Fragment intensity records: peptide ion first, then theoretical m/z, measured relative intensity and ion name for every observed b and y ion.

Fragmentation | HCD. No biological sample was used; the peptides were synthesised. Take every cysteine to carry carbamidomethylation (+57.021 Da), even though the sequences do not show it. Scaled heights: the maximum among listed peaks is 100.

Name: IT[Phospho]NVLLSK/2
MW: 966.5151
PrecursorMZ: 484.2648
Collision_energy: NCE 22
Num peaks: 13
147.113 15 y1
234.145 68 y2
295.105 34 b2
347.229 50 y3
409.148 4 b3
460.313 52 y4
508.217 22 b4
559.381 23 y5
621.301 8 b5
673.424 100 y6
734.385 10 b6
821.417 4 b7
854.438 89 y7

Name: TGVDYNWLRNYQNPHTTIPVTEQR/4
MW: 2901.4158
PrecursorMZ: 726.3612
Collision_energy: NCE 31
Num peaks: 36
159.076 37 b2
175.119 7 y1
258.145 10 b3
303.178 19 y2
365.198 10 y6(2+)
373.172 8 b4
432.220 2 y3
533.268 15 y4
591.317 6 y10(2+)
632.336 6 y5
639.844 15 y11(2+)
650.278 1 b6
689.696 4 y17(3+)
696.865 2 y12(2+)
729.389 100 y6
751.722 3 y18(3+)
755.857 2 b12(2+)
789.737 10 y19(3+)
790.726 2 b20(3+)
842.473 12 y7
844.091 20 y20(3+)
882.433 61 y21(3+)
899.448 2 y15(2+)
910.109 10 b23(3+)
915.456 20 y22(3+)
929.935 2 b15(2+)
934.463 29 y23(3+)
943.521 29 y8
977.498 4 y16(2+)
980.458 3 b16(2+)
1034.040 2 y17(2+)
1044.568 37 y9
1127.080 2 y18(2+)
1181.627 8 y10
1278.680 6 y11
1392.723 2 y12

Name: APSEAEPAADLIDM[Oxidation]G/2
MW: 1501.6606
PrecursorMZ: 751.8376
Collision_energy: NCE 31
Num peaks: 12
169.097 17 b2
223.075 83 y2
338.102 100 y3
385.172 33 b4
451.186 18 y4
456.209 31 b5
585.251 92 b6
753.341 25 b8
824.378 21 b9
918.424 19 y9
939.405 86 b10
1052.490 53 b11

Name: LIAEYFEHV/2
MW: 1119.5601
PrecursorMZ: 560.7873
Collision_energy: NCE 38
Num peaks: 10
118.086 5 y1
227.175 32 b2
255.145 100 y2
298.213 4 b3
384.188 19 y3
531.256 15 y4
694.320 12 y5
823.362 5 y6
894.399 20 y7
1007.483 2 y8

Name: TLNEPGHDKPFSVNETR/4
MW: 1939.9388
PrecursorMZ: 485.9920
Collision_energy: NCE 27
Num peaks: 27
175.119 5 y1
215.139 26 b2
260.130 1 y4(2+)
276.167 13 y2
329.182 3 b3
405.209 6 y3
443.890 5 y11(3+)
458.225 8 b4
475.241 8 y8(2+)
495.248 76 y13(3+)
519.252 25 y4
538.262 4 y14(3+)
539.288 11 y9(2+)
576.276 96 y15(3+)
596.801 4 y10(2+)
613.971 40 y16(3+)
618.321 8 y5
665.331 7 y11(2+)
693.842 11 y12(2+)
705.353 10 y6
742.368 100 y13(2+)
768.876 1 b14(2+)
806.889 1 y14(2+)
852.421 2 y7
863.911 2 y15(2+)
949.474 9 y8
1077.569 2 y9

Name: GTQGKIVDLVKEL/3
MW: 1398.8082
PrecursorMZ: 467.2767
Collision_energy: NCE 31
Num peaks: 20
132.102 16 y1
159.076 51 b2
261.145 16 y2
301.200 8 y5(2+)
344.156 7 b4
389.239 100 y3
400.219 6 b8(2+)
472.251 18 b5
488.308 54 y4
528.837 4 y9(2+)
557.348 39 y10(2+)
585.336 73 b6
601.392 29 y5
621.377 20 y11(2+)
634.864 6 b12(2+)
684.404 18 b7
716.419 51 y6
799.431 17 b8
815.487 20 y7
928.571 15 y8

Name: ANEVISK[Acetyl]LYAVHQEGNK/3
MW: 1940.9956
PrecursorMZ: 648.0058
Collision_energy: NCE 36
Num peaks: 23
131.081 4 y2(2+)
147.113 44 y1
186.087 100 b2
315.130 78 b3
318.177 23 y3
414.198 7 b4
447.220 7 y4
523.257 7 y9(2+)
575.278 25 y5
579.799 8 y10(2+)
664.852 20 y11(2+)
708.367 34 y12(2+)
712.337 75 y6
748.399 6 b13(2+)
764.910 17 y13(2+)
784.420 5 b7
811.406 37 y7
841.431 6 b15(2+)
882.443 59 y8
1045.506 87 y9
1158.590 54 y10
1328.696 6 y11
1415.728 7 y12

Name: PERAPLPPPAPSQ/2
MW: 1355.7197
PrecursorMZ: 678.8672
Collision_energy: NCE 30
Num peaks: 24
147.076 32 y1
227.103 1 b2
234.108 19 y2
331.161 100 y3
381.219 14 b7(2+)
383.204 4 b3
402.198 2 y4
429.745 27 b8(2+)
454.241 4 b4
478.272 10 b9(2+)
499.251 9 y5
513.790 11 b10(2+)
551.294 1 b5
562.317 3 b11(2+)
596.304 26 y6
605.833 3 b12(2+)
664.378 63 b6
693.357 45 y7
761.430 14 b7
858.483 6 b8
955.536 2 b9
1026.573 78 b10
1130.632 2 y11
1210.658 3 b12

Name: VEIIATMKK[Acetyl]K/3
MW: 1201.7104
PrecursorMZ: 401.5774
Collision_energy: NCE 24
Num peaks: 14
147.113 10 y1
229.118 37 b2
317.218 10 y2
339.204 9 y5(2+)
374.723 27 y6(2+)
431.265 48 y7(2+)
445.313 8 y3
487.807 100 y8(2+)
526.324 1 b5
552.328 83 y9(2+)
576.354 12 y4
677.401 30 y5
748.439 73 y6
861.523 21 y7

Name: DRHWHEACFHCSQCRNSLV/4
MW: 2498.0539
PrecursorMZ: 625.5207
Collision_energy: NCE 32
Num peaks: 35
118.086 92 y1
205.101 4 b3(2+)
231.170 18 y2
272.135 28 b2
298.140 14 b4(2+)
366.670 74 b5(2+)
409.194 61 b3
431.191 83 b6(2+)
459.528 37 b10(3+)
466.710 34 b7(2+)
512.872 25 b11(3+)
541.882 10 b12(3+)
546.725 78 b8(2+)
562.253 4 y9(2+)
588.346 12 y5
595.274 67 b4
620.259 30 b9(2+)
630.782 19 y10(2+)
635.603 22 y15(3+)
688.789 35 b10(2+)
689.946 13 b15(3+)
704.316 6 y11(2+)
727.960 36 b16(3+)
732.332 18 b5
756.971 100 b17(3+)
784.332 10 y12(2+)
794.666 19 b18(3+)
819.850 25 y13(2+)
861.375 7 b6
876.436 21 y7
884.372 22 y14(2+)
952.901 9 y15(2+)
963.468 39 y8
1123.498 27 y9
1239.511 6 b9

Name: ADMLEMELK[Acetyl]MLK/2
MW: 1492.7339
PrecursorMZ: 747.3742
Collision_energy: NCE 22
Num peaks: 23
147.113 28 y1
187.071 4 b2
260.197 12 y2
318.112 50 b3
391.237 32 y3
431.196 26 b4
560.238 31 b5
561.343 27 y4
588.822 7 y9(2+)
654.342 25 y10(2+)
674.427 20 y5
691.279 14 b6
711.856 2 y11(2+)
803.470 34 y6
820.322 12 b7
933.406 11 b8
934.510 76 y7
1063.553 100 y8
1103.511 18 b9
1176.637 32 y9
1234.552 14 b10
1307.677 3 y10
1347.636 17 b11

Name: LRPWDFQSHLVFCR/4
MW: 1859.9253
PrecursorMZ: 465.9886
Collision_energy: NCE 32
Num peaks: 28
175.119 16 y1
241.613 1 y3(2+)
270.192 48 b2
277.166 3 b4(2+)
334.679 8 b5(2+)
335.150 18 y2
367.245 1 b3
408.214 3 b6(2+)
416.218 32 y6(2+)
459.734 30 y7(2+)
482.218 63 y3
515.759 23 b8(2+)
523.764 10 y8(2+)
531.254 4 y12(3+)
553.325 14 b4
581.286 100 y4
583.288 19 y13(3+)
584.288 7 b9(2+)
597.298 33 y9(2+)
654.811 18 y10(2+)
668.352 78 b5
694.370 85 y5
747.851 4 y11(2+)
815.420 7 b6
831.429 20 y6
918.461 29 y7
1030.510 3 b8
1046.520 3 y8

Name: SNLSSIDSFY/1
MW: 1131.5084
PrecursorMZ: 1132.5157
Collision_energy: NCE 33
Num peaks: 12
182.081 5 y1
202.082 100 b2
315.166 92 b3
329.150 16 y2
402.198 31 b4
416.182 3 y3
489.230 15 b5
602.314 11 b6
644.293 3 y5
717.341 8 b7
804.373 6 b8
951.442 6 b9

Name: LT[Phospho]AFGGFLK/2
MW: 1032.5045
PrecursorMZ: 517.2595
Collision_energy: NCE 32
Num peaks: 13
147.113 26 y1
260.197 20 y2
261.158 1 y5(2+)
295.105 11 b2
334.692 6 y6(2+)
366.142 2 b3
370.211 3 y7(2+)
407.265 12 y3
464.287 16 y4
521.308 82 y5
668.377 100 y6
739.414 94 y7
920.428 4 y8